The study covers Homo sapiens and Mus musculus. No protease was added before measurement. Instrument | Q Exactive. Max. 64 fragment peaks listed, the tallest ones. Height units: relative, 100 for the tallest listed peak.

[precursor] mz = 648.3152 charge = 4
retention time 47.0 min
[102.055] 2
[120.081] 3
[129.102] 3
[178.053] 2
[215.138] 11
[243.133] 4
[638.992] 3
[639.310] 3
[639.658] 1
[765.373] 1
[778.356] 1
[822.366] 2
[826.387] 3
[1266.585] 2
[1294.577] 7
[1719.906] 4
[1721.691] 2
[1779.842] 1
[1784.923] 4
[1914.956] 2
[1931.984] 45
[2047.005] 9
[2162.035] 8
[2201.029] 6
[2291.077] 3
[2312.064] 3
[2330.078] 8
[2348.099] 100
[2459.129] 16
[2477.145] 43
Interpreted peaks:
Imm-E	102.06
Imm-F	120.08
a2	215.14
b2	243.13
b14-H2O²⁺	778.36
y21³⁺	826.39
y14	1719.91
y16-NH3	1914.96
y16	1931.98
y17	2047.01
y18	2162.04
y19	2291.08
y20-H2O	2330.08
y20	2348.10
y21-H2O	2459.13
y21	2477.15
Proposed peptide: LEGEDDPDRSMKLSFRTRAYGF
P(correct): 0.90
Lower-ranked matches: none close
Precursor error: +1.4 ppm
Explained intensity: 87%
Bond coverage: 7 of 21
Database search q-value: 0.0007
Taxon: Mus musculus
Observed mass: 2589.232 Da
Order taken from the database: P7-D8, R9-F22